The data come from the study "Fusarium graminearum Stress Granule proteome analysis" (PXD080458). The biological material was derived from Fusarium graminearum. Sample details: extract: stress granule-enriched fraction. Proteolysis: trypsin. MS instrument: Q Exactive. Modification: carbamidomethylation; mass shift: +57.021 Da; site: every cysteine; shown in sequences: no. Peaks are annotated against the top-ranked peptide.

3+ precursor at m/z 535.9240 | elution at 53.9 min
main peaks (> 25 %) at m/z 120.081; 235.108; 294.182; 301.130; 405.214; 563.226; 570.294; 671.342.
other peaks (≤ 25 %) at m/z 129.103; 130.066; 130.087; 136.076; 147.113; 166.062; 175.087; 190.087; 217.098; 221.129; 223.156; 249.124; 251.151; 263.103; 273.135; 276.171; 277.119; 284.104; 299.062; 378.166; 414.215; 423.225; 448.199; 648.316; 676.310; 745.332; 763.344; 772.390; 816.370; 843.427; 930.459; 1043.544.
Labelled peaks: 120.081 (imm(F)); 129.103 (y1-H2O); 130.087 (y1-NH3); 136.076 (imm(Y)); 147.113 (y1); 221.129 (TF-CO internal); 223.156 (HL-CO internal); 235.108 (a2); 249.124 (TF internal); 251.151 (HL internal); 263.103 (b2); 273.135 (YH-CO internal); 276.171 (y2-H2O); 277.119 (FE internal); 294.182 (y2); 301.130 (YH internal); 378.166 (TFE internal); 405.214 (y3-H2O); 414.215 (YHL internal); 423.225 (y3); 448.199 (FYH internal); 563.226 (b4); 570.294 (y4); 648.316 (a5); 671.342 (y5); 676.310 (b5); 745.332 (b6-H2O); 763.344 (b6); 772.390 (y6); 816.370 (b7-H2O); 843.427 (y7); 930.459 (y8); 1043.544 (y9)
Assignment: DFYHLSATTFEFK (0.99)
Modifications: none
Molecular formula: C77H104N16O22
Calculated monoisotopic mass: 1604.7511 Da
Measured neutral mass: 1604.750 Da
Residues whose order the peaks leave open: D1-F2, Y3-H4